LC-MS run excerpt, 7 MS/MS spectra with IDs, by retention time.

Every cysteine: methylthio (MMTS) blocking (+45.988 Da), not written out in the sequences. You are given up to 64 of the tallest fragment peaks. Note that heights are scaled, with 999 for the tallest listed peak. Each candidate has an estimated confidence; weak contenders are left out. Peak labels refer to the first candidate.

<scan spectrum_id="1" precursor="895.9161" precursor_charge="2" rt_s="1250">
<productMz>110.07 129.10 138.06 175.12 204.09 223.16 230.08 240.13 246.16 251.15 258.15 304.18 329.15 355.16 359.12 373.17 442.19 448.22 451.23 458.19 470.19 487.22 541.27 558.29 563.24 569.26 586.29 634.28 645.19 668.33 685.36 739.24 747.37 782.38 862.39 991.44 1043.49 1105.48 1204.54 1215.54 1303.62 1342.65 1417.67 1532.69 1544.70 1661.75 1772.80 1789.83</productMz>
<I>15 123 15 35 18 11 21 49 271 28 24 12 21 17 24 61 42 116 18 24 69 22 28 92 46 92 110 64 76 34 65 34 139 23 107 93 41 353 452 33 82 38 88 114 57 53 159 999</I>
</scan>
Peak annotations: 175.12 -> y1, 230.08 -> int. DN, 240.13 -> b2-H2O, 246.16 -> y2, 258.15 -> b2, 329.15 -> int. DNV, 355.16 -> b3-H2O, 373.17 -> b3, 448.22 -> y4, 470.19 -> b4-NH3, 487.22 -> b4, 558.29 -> a5, 563.24 -> y5, 569.26 -> b5-NH3, 586.29 -> b5, 634.28 -> y6, 668.33 -> b6-NH3, 685.36 -> b6, 747.37 -> y7, 782.38 -> b7-NH3, 862.39 -> y8, 991.44 -> y9, 1105.48 -> y10, 1204.54 -> y11, 1303.62 -> y12, 1417.67 -> y13, 1532.69 -> y14, 1661.75 -> y15, 1789.83 -> precursor
Match: KEDNVVNEDLADSDAR as its M+1 isotope 99%
Chemical formula: C71H116N22O32
Source protein: Annexin (EOD39_7575, A0A444U6F4)
Order taken from the database: S13-D14

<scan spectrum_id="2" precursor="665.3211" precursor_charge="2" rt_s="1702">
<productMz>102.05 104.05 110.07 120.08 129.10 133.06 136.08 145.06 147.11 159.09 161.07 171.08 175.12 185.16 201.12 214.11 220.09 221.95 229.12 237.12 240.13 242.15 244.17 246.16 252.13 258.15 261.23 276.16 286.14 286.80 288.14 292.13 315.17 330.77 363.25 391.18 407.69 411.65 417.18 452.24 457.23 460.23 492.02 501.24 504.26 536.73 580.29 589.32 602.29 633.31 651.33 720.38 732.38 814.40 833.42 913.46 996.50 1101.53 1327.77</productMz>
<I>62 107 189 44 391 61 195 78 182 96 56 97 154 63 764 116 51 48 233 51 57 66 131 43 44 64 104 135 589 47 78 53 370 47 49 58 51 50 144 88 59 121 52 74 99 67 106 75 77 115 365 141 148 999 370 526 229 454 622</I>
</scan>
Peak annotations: 102.05 -> immonium E, 129.10 -> y1-H2O, 136.08 -> immonium Y, 145.06 -> b2, 147.11 -> y1, 258.15 -> y2-H2O, 276.16 -> y2, 391.18 -> y3, 504.26 -> y4, 633.31 -> y5, 732.38 -> y6, 833.42 -> y7, 996.50 -> y8
Match: SGSTYTVELDEK as its M+1 isotope 90%
Chemical formula: C56H89N13O24
Source protein: Propionyl-CoA carboxylase alpha chain, mitochondrial (Pcca, A0AAD8DFP8)
Order taken from the database: S1-G2, S3-T4

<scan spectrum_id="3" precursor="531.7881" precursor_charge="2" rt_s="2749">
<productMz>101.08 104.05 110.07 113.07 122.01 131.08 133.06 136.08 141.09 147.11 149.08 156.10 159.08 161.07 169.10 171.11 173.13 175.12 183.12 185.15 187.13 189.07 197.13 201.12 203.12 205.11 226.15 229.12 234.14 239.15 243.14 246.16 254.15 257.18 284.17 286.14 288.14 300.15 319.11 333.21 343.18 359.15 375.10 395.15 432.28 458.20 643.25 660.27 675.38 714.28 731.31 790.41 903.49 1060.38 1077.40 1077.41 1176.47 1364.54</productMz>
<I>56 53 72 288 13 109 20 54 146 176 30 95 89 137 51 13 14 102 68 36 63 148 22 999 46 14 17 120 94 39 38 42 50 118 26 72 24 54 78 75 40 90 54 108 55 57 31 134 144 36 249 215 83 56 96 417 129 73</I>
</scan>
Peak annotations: 234.14 -> y2, 254.15 -> b3-H2O, 333.21 -> y3, 432.28 -> y4, 675.38 -> y6, 790.41 -> y7, 903.49 -> y8
Match: GTLDGWVVSK as its M+1 isotope 90%
Chemical formula: C48H76N12O15
Order taken from the database: G1-T2, G5-W6, S9-K10

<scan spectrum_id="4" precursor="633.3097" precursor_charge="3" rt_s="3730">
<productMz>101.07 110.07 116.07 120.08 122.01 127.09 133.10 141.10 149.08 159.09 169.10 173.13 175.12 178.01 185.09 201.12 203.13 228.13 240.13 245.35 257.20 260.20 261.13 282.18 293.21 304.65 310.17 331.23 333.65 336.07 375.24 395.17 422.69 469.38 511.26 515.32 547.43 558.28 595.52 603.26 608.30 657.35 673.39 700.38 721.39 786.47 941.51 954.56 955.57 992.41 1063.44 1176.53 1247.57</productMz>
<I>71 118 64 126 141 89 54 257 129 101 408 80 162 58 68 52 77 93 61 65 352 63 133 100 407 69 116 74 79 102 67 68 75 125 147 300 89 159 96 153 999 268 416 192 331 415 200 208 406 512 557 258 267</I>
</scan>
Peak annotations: 101.07 -> immonium Q, 159.09 -> immonium W, 304.65 -> y5²⁺, 310.17 -> y2, 336.07 -> int. CAD, 395.17 -> b6-NH3²⁺, 511.26 -> y4, 558.28 -> b4, 608.30 -> y5, 657.35 -> b5, 721.39 -> y6, 992.41 -> b8, 1063.44 -> b9, 1176.53 -> b10
Match: SRWQVCADAILPSNYK as its M+1 isotope 99%
Chemical formula: C83H129N23O24S2
Source protein: Vitellogenin (EOD39_13742, A0A662YPA3)
Order taken from the database: S1-Q4, C6-D8, S13-N14, Y15-K16

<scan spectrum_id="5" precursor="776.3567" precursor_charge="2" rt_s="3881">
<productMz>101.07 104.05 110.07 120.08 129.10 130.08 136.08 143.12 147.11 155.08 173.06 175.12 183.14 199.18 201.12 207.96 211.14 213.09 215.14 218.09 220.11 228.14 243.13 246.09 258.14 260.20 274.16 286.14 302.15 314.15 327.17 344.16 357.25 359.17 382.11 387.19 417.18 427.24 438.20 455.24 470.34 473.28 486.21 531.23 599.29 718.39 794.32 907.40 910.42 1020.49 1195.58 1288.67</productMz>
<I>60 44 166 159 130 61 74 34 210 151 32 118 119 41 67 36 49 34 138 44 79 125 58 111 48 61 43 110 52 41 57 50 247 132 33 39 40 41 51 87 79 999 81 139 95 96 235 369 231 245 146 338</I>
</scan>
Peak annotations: 104.05 -> immonium M, 129.10 -> y1-H2O, 147.11 -> y1, 173.06 -> b2, 201.12 -> y2-NH3, 258.14 -> a3, 286.14 -> b3, 327.17 -> int. PGTA, 359.17 -> int. INM, 473.28 -> y5, 531.23 -> b5, 794.32 -> y8, 907.40 -> y9, 1020.49 -> y10
Match: GDINMLLCGDPGTAK as its M+1 isotope 99%
Chemical formula: C63H107N17O22S3
Order taken from the database: G1-D2, N4-M5, C8-D10, P11-A14

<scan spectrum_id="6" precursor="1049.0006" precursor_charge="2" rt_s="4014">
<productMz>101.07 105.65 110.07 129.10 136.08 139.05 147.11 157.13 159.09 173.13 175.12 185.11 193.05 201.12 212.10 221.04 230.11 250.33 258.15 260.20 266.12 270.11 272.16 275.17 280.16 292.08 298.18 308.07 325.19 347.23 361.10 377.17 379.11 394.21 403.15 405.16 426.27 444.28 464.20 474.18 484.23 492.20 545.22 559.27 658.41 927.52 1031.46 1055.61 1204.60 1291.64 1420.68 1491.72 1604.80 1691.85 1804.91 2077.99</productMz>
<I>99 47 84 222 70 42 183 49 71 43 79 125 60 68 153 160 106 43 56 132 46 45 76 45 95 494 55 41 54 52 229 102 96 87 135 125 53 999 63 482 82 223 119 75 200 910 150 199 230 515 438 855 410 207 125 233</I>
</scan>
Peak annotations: 129.10 -> y1-H2O, 147.11 -> y1, 173.13 -> int. LS-CO, 193.05 -> a2, 201.12 -> int. LS, 221.04 -> b2, 260.20 -> y2, 270.11 -> int. PGD, 272.16 -> int. ALS, 280.16 -> int. LPS-H2O, 292.08 -> b3, 298.18 -> int. LPS, 347.23 -> y3, 377.17 -> a4, 405.16 -> b4, 426.27 -> y4-H2O, 444.28 -> y4, 464.20 -> a5, 474.18 -> b5-H2O, 492.20 -> b5, 658.41 -> y6, 927.52 -> y9, 1055.61 -> y10, 1204.60 -> y11, 1291.64 -> y12, 1420.68 -> y13, 1491.72 -> y14, 1604.80 -> y15, 1691.85 -> y16, 1804.91 -> y17
Match: ACALSIAESCKPGDTLPSLK as its M+1 isotope 99%
Chemical formula: C87H150N22O29S4
Source protein: Succinate dehydrogenase [ubiquinone] flavoprotein subunit, mitochondrial (EOD39_7167, A0A444U7Z3)
Order taken from the database: A1-C2, P12-D14, T15-L16

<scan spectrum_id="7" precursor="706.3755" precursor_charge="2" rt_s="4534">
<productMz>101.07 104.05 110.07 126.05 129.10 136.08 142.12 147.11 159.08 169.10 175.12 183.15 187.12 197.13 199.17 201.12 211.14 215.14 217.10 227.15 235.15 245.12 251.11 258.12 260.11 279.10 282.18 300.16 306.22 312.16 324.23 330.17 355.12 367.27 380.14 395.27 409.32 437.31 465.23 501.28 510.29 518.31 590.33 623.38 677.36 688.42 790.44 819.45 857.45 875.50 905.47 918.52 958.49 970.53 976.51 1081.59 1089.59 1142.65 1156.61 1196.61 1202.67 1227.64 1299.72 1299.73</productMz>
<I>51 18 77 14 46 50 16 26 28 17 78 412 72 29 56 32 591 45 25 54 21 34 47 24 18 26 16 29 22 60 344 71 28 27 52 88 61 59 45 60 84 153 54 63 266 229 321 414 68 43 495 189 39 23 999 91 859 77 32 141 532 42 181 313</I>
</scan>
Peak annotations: 104.05 -> immonium M, 136.08 -> immonium Y, 175.12 -> y1, 197.13 -> b2-H2O, 215.14 -> b2, 312.16 -> b3-H2O, 330.17 -> b3, 501.28 -> y4-NH3, 518.31 -> y4, 688.42 -> y6, 819.45 -> y7, 918.52 -> y8, 1081.59 -> y9, 1196.61 -> y10
Match: LTDYVMGIPFVR as its M+1 isotope 99%
Chemical formula: C66H103N15O17S
Source protein: Trifunctional enzyme subunit alpha, mitochondrial (Hadha, A0AAD8G9L6)
Order taken from the database: L1-T2, G7-I8, P9-V11

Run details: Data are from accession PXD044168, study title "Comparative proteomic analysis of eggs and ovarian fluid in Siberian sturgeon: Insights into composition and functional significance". The sample comes from Acipenser baerii. The peptides result from digestion with trypsin. Acquired on Orbitrap Exploris 480.